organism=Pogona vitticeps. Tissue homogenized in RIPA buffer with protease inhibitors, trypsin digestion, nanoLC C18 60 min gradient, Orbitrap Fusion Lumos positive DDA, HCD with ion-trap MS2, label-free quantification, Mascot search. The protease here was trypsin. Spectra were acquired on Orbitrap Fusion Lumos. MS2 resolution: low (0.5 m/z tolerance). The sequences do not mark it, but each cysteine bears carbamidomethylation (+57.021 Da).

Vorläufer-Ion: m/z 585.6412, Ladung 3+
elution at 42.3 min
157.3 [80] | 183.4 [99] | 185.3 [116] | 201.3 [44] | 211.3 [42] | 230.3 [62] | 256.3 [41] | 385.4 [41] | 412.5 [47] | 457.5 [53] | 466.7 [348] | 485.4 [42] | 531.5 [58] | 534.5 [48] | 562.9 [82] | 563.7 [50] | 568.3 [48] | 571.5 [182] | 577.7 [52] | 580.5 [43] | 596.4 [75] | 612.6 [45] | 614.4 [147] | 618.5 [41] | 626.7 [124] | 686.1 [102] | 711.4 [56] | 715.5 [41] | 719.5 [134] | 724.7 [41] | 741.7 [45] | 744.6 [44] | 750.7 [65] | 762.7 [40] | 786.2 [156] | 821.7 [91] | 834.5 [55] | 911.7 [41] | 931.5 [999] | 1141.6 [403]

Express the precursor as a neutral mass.
Neutral mass = 3 × (m/z − 1.00728) = 1753.902 Da.

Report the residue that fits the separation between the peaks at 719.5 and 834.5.
Subtraction gives 115.0, which matches the residue mass of aspartate (D) (115.0).

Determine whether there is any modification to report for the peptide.
No, none to report.

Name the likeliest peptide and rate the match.
LAAETQPIPDTSPMKR (99%)

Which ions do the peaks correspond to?
  531.5 y4
  618.5 y5
  719.5 y6
  834.5 y7
  931.5 y8
  466.7 y8++
  1141.6 y10
  571.5 y10++
  686.1 y12++
  750.7 y13++
  786.2 y14++
  821.7 y15++
  185.3 b2
  256.3 b3
  385.4 b4
  614.4 b6
  711.4 b7
  626.7 y11-H2O++
  741.7 y13-H2O++
  596.4 b6-H2O

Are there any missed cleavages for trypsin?
The enzyme failed to cut after K15, giving a count of 1.

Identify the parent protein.
Voltage-dependent N-type calcium channel subunit alpha (CACNA1B, A0ABM5F6U6), residues 1955 to 1970.